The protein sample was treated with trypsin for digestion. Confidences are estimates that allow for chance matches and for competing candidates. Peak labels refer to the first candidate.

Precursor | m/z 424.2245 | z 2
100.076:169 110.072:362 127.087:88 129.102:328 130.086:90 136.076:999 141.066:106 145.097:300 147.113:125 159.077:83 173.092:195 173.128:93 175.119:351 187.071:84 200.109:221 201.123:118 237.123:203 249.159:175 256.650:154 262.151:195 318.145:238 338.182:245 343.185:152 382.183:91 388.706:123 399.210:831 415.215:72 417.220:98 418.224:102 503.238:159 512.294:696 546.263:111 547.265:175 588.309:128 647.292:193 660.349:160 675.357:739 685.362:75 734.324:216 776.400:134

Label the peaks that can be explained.
mz,ion
110.072,imm H
136.076,imm Y
145.097,a2
173.092,b2
175.119,y1
256.650,y4^2
262.151,y2
318.145,b3-H2O
338.182,y5^2
382.183,y3-NH3
388.706,y6^2
399.210,y3
415.215,p-H2O^2
512.294,y4
675.357,y5
776.400,y6

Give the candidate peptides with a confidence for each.
ATYIHSR (99%)

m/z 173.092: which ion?
m/z 173.092 is due to b2, that is, the first 2 residues (AT), charge 1+.

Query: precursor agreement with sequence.
Referenced to the computed m/z of 424.2247, the error is -0.4 ppm.